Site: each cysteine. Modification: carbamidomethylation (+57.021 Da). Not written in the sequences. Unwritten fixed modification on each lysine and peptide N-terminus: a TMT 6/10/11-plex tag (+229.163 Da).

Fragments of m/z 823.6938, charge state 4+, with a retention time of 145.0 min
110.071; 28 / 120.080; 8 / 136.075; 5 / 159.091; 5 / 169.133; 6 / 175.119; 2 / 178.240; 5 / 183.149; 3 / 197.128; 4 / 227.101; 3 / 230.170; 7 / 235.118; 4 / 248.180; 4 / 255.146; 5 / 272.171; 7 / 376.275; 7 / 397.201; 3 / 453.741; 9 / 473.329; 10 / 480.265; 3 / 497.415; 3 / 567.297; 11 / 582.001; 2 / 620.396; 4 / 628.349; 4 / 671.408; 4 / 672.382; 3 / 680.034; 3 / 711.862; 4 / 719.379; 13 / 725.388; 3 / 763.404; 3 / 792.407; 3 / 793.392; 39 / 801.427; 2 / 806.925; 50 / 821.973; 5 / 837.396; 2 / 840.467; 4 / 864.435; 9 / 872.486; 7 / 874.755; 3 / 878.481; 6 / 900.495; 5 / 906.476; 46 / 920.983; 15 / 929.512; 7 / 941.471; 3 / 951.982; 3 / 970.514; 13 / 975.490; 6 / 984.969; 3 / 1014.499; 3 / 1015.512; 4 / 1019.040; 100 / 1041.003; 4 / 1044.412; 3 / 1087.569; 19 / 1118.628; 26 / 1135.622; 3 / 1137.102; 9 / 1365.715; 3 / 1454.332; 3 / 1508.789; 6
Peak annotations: 1019.040 (y18++), 806.925 (y14++), 906.476 (b6+), 793.392 (b5+), 110.071 (imm(H)), 1118.628 (b8+), 1087.569 (y19++), 920.983 (y16++), 970.514 (y17++), 567.297 (b3+), 1137.102 (y20++), 864.435 (y15++), 230.170 (intact tag), 272.171 (y2+), 169.133 (PV-CO internal), 878.481 (a6+), 1508.789 (y13-NH3+), 900.495 (y7+), 136.075 (imm(Y)), 255.146 (y2-NH3+), 159.091 (imm(W)), 840.467 (b13++), 1015.512 (y8+), 197.128 (PV internal), 628.349 (b9++), 235.118 (HP internal), 480.265 (b2+), 227.101 (PE internal), 725.388 (y19+++), 672.382 (y5+), 763.404 (y13++), 175.119 (y1+), 801.427 (y6+)
Proposed sequence: SYSPELIVHPVLDSPSAVRDVETWLPR (prob. 99%)
Molecular formula: C147[13C]4H236N37[15N]O44
Theoretical neutral mass: 3290.7502 Da
Cleavages seen: 18 of 26
Source protein: ATP-dependent (S)-NAD(P)H-hydrate dehydratase (CARKD, A0ABI7WH67)
Location: 140-166
Order taken from the database: S1-Y2, P4-E5, P15-R19, T23-L25

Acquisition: Sample origin: Felis catus. Sample details: material: kidney medulla. The enzyme used for digestion was trypsin. For these measurements the instrument was Orbitrap Fusion Lumos.